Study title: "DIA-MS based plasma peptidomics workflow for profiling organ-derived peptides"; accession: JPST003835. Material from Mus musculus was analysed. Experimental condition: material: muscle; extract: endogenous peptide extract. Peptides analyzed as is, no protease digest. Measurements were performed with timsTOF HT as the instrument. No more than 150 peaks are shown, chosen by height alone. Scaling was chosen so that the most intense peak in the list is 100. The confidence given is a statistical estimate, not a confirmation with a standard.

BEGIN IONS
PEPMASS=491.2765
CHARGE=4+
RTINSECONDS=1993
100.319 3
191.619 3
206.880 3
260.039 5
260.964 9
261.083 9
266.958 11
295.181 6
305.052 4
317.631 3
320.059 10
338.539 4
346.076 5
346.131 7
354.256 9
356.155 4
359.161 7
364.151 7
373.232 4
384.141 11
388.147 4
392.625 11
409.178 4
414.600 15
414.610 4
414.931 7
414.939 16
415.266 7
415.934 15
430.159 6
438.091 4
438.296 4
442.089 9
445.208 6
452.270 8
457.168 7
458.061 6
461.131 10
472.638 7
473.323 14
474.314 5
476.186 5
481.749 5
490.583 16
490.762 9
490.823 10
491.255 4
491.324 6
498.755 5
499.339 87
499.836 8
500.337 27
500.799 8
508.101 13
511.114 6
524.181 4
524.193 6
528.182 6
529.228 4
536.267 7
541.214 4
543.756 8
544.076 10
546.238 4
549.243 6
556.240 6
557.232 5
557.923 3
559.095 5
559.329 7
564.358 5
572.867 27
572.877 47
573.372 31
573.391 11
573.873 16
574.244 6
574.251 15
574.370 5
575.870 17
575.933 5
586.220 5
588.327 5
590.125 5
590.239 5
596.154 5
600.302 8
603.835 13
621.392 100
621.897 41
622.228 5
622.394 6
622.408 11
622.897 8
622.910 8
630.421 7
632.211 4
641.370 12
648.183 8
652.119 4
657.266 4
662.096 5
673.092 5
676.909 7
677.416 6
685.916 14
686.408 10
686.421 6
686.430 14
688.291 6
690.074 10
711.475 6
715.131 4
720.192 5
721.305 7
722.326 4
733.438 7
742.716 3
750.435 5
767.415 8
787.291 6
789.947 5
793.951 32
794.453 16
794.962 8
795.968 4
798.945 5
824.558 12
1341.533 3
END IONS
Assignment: VEFSEEPFGVIVRRKLG
ID confidence: fairly high, 90%
Modifications: none; Bonds covered: 7 of 16; Residues the ladder does not order: V1-F3, G9-R13, R14-G17
Peak annotations:
m/z 621.39: y11++
m/z 499.34: y9++
m/z 621.90: y11++ isotope
m/z 793.95: y14++
m/z 573.37: y10++ isotope
m/z 572.87: y10++
m/z 573.87: y10++ 2nd isotope
m/z 794.45: y14++ isotope
m/z 574.25: b5-H2O
m/z 414.60: y11+++
m/z 473.32: y4
m/z 685.92: y12++
m/z 824.56: y7-NH3
m/z 499.84: y9++ isotope
m/z 622.90: y11++ 3rd isotope
m/z 794.96: y14++ 2nd isotope
m/z 676.91: y12-H2O++
m/z 364.15: EFS internal
m/z 415.27: y11+++ 2nd isotope
m/z 414.93: y11+++ isotope
m/z 721.31: b6
m/z 445.21: b4-H2O
m/z 686.42: y12++ isotope
m/z 677.42: y12-H2O++ isotope
m/z 622.39: y11++ 2nd isotope
m/z 574.37: y10++ 3rd isotope
m/z 564.36: y10-NH3++
m/z 750.44: y13++